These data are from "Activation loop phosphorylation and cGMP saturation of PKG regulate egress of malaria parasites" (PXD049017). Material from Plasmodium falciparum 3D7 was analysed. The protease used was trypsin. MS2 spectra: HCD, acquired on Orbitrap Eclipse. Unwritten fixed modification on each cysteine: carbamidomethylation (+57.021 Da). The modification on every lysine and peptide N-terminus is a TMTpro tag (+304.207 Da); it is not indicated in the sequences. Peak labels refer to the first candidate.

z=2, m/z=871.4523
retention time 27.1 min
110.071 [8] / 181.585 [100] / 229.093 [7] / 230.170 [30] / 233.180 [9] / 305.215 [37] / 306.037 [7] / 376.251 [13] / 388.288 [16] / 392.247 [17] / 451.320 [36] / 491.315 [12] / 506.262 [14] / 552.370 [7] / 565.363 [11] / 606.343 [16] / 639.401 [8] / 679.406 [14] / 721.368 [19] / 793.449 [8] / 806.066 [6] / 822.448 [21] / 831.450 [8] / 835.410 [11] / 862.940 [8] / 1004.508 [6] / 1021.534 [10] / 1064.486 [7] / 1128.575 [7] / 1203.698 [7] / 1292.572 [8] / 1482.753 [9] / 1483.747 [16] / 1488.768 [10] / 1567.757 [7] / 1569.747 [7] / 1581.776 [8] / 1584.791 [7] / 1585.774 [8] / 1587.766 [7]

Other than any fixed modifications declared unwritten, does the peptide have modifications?
No modifications to list.

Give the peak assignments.
305.215: whole tag; 392.247: b1; 451.320: y1; 491.315: b2; 565.363: y2; 606.343: b3; 679.406: y3; 721.368: b4; 793.449: y4; 835.410: b5; 862.940: precursor-17(2+); 1004.508: y6-17; 1021.534: y6

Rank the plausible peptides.
SVDDNNNNNK
Estimated probability: 99%

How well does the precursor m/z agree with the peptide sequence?
Error in ppm: +0.7 (calculated m/z 871.4517).

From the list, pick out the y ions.
y1, y2, y3, y4 and y6.